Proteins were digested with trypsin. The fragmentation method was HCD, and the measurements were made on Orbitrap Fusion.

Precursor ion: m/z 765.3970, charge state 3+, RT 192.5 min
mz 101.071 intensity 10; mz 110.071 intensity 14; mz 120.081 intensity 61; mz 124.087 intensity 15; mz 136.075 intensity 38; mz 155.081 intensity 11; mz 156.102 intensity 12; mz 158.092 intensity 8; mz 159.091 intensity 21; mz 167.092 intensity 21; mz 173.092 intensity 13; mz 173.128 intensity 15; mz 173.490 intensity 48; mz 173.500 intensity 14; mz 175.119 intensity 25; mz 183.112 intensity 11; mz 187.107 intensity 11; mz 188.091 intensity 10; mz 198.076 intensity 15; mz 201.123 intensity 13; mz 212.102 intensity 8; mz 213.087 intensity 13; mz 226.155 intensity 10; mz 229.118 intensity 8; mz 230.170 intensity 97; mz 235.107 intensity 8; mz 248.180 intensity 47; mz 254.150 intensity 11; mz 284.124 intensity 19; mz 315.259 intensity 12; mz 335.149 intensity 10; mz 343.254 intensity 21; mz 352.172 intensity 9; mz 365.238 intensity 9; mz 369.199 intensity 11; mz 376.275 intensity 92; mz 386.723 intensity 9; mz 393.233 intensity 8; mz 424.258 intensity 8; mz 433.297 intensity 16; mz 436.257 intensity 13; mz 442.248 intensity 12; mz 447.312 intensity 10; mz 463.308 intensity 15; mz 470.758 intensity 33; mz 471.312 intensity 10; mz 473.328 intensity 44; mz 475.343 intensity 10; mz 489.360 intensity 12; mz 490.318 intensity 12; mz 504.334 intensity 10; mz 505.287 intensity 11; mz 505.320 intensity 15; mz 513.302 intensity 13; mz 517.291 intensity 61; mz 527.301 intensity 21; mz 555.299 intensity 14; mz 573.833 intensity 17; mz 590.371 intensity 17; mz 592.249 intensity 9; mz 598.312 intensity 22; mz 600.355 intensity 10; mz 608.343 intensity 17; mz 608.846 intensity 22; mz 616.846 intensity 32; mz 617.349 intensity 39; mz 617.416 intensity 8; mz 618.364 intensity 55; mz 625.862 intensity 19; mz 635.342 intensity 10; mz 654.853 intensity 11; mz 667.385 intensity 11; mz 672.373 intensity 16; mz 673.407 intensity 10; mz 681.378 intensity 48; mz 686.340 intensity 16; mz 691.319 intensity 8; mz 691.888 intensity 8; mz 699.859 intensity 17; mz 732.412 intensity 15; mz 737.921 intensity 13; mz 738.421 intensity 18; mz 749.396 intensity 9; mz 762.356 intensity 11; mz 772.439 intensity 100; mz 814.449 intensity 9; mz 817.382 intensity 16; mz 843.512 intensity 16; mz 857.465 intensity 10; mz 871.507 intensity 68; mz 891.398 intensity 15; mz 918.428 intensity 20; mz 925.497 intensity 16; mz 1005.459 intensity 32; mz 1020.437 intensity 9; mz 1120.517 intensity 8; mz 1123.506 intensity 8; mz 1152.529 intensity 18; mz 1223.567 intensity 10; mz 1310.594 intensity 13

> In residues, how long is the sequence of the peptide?
19 residues long.

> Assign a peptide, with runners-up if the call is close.
[+229.1629]-LSSTPGVISAFSTMMSVH[+57.0215]R [0.90]

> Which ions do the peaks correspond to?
{"Imm-H": 110.071, "Imm-F": 120.081, "y1-NH3": 158.092, "y1": 175.119, "intact tag": 230.170, "internal-PGV": 254.150, "a1": 315.259, "b1": 343.254, "y2-NH3": 352.172, "y2": 369.199, "y4": 555.299, "a4": 590.371, "b4-H2O": 600.355, "b4": 618.364, "y5": 686.340, "b6": 772.439, "y6": 817.382, "a7": 843.512, "b7": 871.507, "y7": 918.428, "y8": 1005.459, "y9": 1152.529, "y10": 1223.567, "y11": 1310.594}

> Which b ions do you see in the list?
b1, b4, b6 and b7.

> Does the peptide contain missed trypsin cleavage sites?
No site was missed.

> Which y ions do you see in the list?
y1, y2, y4, y5, y6, y7, y8, y9, y10 and y11.